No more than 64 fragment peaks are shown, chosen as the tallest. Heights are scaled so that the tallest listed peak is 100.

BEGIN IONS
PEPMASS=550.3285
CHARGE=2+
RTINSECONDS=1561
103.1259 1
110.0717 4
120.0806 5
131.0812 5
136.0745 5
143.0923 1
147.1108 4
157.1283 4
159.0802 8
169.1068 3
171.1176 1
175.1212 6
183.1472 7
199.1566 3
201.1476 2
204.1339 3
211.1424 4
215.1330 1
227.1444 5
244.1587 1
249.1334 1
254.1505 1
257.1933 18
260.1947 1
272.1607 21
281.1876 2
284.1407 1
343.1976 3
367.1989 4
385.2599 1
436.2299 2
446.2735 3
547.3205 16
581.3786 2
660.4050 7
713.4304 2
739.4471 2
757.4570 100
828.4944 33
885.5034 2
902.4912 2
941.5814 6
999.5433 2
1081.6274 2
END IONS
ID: SAIAPITGTIR - 0.50; alternatively SAIAPITGTLR - 0.50
Fragment matches, assuming the first: {"757.4570": "y7", "828.4944": "y8", "272.1607": "b3", "547.3205": "y5", "660.4050": "y6", "175.1212": "y1", "941.5814": "y9", "131.0812": "a2", "211.1424": "int(PI)", "343.1976": "b4", "446.2735": "y4", "739.4471": "y7-18", "254.1505": "b3-18"}

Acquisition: The protease used was trypsin.